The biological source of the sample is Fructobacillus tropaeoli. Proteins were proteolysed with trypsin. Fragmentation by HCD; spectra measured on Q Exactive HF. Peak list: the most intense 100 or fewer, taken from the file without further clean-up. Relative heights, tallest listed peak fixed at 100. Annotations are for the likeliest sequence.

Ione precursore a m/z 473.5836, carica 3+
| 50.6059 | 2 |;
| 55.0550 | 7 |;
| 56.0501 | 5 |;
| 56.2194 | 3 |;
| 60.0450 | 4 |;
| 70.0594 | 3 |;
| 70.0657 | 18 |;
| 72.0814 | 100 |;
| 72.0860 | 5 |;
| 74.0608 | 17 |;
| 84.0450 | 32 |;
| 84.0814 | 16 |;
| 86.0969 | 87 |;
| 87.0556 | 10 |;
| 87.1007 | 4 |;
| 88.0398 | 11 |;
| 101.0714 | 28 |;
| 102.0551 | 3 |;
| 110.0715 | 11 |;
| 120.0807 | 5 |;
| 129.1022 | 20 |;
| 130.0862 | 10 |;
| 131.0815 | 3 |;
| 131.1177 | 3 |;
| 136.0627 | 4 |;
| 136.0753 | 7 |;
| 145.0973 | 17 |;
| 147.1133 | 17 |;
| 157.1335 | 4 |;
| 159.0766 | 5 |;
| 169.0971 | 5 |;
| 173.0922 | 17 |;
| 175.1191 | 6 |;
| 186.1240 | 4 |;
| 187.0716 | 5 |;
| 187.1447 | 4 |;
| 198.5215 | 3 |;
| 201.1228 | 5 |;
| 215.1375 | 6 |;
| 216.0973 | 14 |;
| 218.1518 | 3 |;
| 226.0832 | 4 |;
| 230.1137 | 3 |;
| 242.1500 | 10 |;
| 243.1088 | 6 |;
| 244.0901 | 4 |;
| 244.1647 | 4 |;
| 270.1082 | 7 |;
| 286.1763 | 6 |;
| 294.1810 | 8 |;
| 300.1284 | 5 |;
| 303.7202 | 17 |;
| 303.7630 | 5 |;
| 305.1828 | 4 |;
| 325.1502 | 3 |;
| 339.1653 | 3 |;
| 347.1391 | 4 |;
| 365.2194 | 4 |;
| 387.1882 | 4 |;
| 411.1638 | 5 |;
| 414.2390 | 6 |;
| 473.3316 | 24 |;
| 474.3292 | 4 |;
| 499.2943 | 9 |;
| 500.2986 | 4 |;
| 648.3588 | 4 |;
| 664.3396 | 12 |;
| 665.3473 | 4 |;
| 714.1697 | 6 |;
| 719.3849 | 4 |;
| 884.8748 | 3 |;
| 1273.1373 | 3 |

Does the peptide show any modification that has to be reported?
Modifications to report: none.

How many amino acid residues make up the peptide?
Residues: 13.

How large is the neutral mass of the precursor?
Taking the proton mass 1.00728 off the m/z and then multiplying by 3 gives 1417.729 Da.

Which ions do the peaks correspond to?
72.08 is immonium V, 86.10 is immonium L/I, 84.05 is immonium Q-NH3, 101.07 is immonium Q, 129.10 is y1-H2O, 145.10 is a2, 74.06 is y1++, 147.11 is y1, 173.09 is b2, 84.08 is immonium K-NH3, 664.34 is y6, 130.09 is y1-NH3, 87.06 is immonium N, 242.15 is IQ internal, 294.18 is y2, 286.18 is b3, 243.11 is QN internal, 414.24 is b4, 120.08 is immonium F, 300.13 is QGN internal, 87.10 is immonium L/I isotope, 365.22 is y3, 665.35 is y6 isotope

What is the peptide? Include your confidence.
#1 TAIQNVQGNQAFK [confident]

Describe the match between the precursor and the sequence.
m/z (calc) = 473.5844; error = -1.7 ppm.